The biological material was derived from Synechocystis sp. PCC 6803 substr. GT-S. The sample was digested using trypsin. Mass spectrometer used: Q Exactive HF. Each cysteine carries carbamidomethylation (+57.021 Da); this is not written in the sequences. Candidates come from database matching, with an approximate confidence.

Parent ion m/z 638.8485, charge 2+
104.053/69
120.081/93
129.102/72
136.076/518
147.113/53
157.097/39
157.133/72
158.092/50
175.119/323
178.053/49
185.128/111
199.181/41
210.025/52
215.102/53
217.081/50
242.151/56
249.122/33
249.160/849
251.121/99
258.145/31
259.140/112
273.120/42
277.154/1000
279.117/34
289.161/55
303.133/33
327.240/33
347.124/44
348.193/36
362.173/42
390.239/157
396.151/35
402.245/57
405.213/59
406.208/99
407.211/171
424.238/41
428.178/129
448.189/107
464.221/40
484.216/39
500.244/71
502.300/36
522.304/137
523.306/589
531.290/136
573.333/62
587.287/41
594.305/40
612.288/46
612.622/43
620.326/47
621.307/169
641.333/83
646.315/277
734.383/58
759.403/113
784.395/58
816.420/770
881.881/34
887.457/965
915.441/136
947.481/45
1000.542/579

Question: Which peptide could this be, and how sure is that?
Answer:
* YLIAGIDEINR [99%]

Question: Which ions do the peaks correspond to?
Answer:
  136.08 imm. Y
  157.13 IA-CO internal
  158.09 y1-NH3
  175.12 y1
  185.13 IA internal
  242.15 IAG internal
  249.16 a2
  277.15 b2
  289.16 y2
  390.24 b3
  402.25 y3
  531.29 y4
  646.32 y5
  759.40 y6
  816.42 y7
  887.46 y8
  1000.54 y9

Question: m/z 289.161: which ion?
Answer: Peak m/z 289.161 -> y2: the last 2 residues (NR), charge 1+.

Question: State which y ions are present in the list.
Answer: y1, y2, y3, y4, y5, y6, y7, y8 and y9.